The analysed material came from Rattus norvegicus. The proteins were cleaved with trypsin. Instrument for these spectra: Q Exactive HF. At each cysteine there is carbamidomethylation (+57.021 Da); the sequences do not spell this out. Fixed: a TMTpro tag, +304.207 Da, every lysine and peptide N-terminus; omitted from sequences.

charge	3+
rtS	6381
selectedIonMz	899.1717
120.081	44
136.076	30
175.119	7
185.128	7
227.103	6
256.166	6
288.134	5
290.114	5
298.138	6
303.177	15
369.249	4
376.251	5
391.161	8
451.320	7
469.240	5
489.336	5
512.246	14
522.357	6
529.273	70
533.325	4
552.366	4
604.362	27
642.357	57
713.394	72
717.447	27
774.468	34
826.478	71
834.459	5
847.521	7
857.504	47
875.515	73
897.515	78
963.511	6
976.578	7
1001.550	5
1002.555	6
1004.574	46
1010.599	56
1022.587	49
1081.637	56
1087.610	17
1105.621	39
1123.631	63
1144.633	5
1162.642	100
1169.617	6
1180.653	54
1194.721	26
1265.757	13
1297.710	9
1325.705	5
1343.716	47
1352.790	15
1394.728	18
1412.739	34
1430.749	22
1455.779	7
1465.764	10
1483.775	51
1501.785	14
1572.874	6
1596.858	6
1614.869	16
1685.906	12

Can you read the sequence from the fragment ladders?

The precursor has m/z 899.1717 and charge 3+, which gives a neutral mass of 2694.493 Da.

y ladder (C-terminus first), start = water + proton (19.018):
y1 175.119: +156.101 = R
y 303.177: +128.058 = possibly Q, or A + G (order not shown)
y 529.273: +226.096 = possibly E + P (order not shown)
y 642.357: +113.084 = L/I
y 713.394: +71.037 = A
y 826.478: +113.084 = L/I
y 897.515: +71.037 = A
y 1010.599: +113.084 = L/I
y 1081.637: +71.038 = A
y 1194.721: +113.084 = L/I
y 1265.757: +71.036 = A
y 1352.790: +87.033 = S
y 1572.874: +220.084 = possibly G + Y (order not shown)
From the last y ion to the intact peptide (MH+): 1122.63 = a gap, not read here

Start at 1.007 (a proton) and follow the b series from the N-terminus:
b1 376.251: +375.244 = A with the terminal +304.21
b2 489.336: +113.085 = L/I
b3 604.362: +115.026 = D
b4 717.447: +113.085 = L/I
b5 774.468: +57.021 = G
b6 875.515: +101.047 = T
b7 1022.587: +147.072 = F
b8 1123.631: +101.044 = T
b9 1180.653: +57.022 = G
b10 1343.716: +163.063 = Y
b11 1430.749: +87.033 = S
b12 1501.785: +71.036 = A
b13 1614.869: +113.084 = L/I
b14 1685.906: +71.037 = A

What the steps support is ALDLGTFTGYSALALALAL(226.096 Da)(128.058 Da)R; they leave the rest open. Any L could be I.

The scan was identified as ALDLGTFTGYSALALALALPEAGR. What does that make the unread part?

226.096 = PE (calculated 226.095)
128.058 = AG (calculated 128.059)
Peptide mass: 2694.492 Da (calculated).

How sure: 0.99
Assignments: 1162.642 b9-18 | 897.515 y9 | 875.515 b6 | 713.394 y7 | 826.478 y8 | 529.273 y5 | 1123.631 b8 | 642.357 y6 | 1010.599 y10 | 1081.637 y11 | 1180.653 b9 | 1483.775 b12-18 | 1022.587 b7 | 1343.716 b10 | 857.504 b6-18 | 1004.574 b7-18 | 120.081 imm. F | 1105.621 b8-18 | 1412.739 b11-18 | 774.468 b5 | 136.076 imm. Y | 604.362 b3 | 717.447 b4 | 1194.721 y12 | 1430.749 b11 | 1614.869 b13 | 1352.790 y14 | 303.177 y3 | 1501.785 b12 | 512.246 y5-17 | 1265.757 y13 | 1685.906 b14 | 185.128 internal AL | 175.119 y1 | 847.521 a6 | 1572.874 y16 | 227.103 internal PE | 298.138 internal PEA | 256.166 internal ALA | 1596.858 b13-18 | 1325.705 b10-18 | 376.251 b1 | 489.336 b2 | 369.249 internal ALAL